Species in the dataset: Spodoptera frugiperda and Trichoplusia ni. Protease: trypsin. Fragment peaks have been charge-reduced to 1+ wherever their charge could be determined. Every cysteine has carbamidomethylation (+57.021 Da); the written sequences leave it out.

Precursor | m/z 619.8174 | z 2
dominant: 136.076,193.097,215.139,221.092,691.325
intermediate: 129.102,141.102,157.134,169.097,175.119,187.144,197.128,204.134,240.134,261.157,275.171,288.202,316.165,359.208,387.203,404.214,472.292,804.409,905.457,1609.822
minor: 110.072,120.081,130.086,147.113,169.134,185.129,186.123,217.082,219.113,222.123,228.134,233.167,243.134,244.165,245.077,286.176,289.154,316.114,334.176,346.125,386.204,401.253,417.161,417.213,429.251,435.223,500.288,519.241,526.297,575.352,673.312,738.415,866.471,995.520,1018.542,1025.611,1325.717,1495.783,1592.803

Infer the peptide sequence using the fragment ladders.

The precursor appears at m/z 619.8174 with charge 2+; its neutral mass is 1237.620 Da.

y ladder (C-terminus first), start = water + proton (19.018):
y1 147.113: +128.095 = K
y2 204.134: +57.021 = G
y3 275.171: +71.037 = A
y4 404.214: +129.043 = E
y5 519.241: +115.027 = D
y7 691.325: +172.084 = a gap, perhaps A + T
y8 804.409: +113.084 = L/I
y9 905.457: +101.048 = T
y10 1018.542: +113.085 = L/I
Final y -> MH+: 220.09 = a gap, perhaps G + Y

Series: b; read from: N-terminus; start: a proton (1.007):
b2 221.092: +220.085 = a gap, perhaps G + Y
b3 334.176: +113.084 = L/I
b4 435.223: +101.047 = T

Result: <220.085>LTL<172.084>DEAGK, incomplete where a mass is shown. L is written for L/I.

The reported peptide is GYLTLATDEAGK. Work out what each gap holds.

The gap of 220.085 is GY, calculated 220.085.
The gap of 172.084 is AT, calculated 172.085.
Peptide mass: 1237.619 Da (calculated).

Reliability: near certain, 99%
Interpreted peaks: y1-H2O 129.102, y1-NH3 130.086, Y immonium 136.076, y1 147.113, int(LA-CO) 157.134, int(LA) 185.129, y2-H2O 186.123, int(LT-CO) 187.144, a2 193.097, int(LT-H2O) 197.128, y2 204.134, int(LT) 215.139, int(TD) 217.082, b2 221.092, int(DE) 245.077, y3 275.171, int(TLA) 286.176, int(DEA) 316.114, b3-H2O 316.165, b3 334.176, int(TDE) 346.125, y4-H2O 386.204, y4 404.214, int(ATDE) 417.161, b4-H2O 417.213, b4 435.223, y5 519.241, y7-H2O 673.312, y7 691.325, y8 804.409, y9 905.457, y10 1018.542